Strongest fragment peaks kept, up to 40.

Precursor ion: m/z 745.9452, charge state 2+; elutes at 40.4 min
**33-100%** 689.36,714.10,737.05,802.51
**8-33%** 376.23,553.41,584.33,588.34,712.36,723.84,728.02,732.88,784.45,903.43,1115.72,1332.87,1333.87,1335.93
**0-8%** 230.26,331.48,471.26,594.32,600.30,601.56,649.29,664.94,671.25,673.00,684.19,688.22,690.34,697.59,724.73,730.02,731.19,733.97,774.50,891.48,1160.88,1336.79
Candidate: [+229.1629]-TSK[+42.0106]TIPSEK[+229.1629]
ID confidence: 0.99
Modified residues: a TMT 6/10/11-plex tag on the N-terminus, acetylation on K3 and a TMT 6/10/11-plex tag on K9 | Elemental formula: C60[13C]8H117N13[15N]2O21 | Calculated mass: 1489.8758 Da | Matched intensity: 49% | Stretches of unproven order: T1-K3, P6-E8
Matched peaks:
y4	689.36
y5	802.51
p-H2O++	737.05
y1	376.23
b8	1115.72
b5-H2O or y5-H2O	784.45
b3	588.34
y6	903.43
y4 13C	690.34
a5	774.50

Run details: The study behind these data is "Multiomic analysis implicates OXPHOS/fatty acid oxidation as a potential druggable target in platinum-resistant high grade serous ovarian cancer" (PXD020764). Species: Homo sapiens. Proteolysis was carried out with trypsin. Instrument: Orbitrap Fusion; fragmentation: CID. MS2 resolution: low (0.5 m/z tolerance).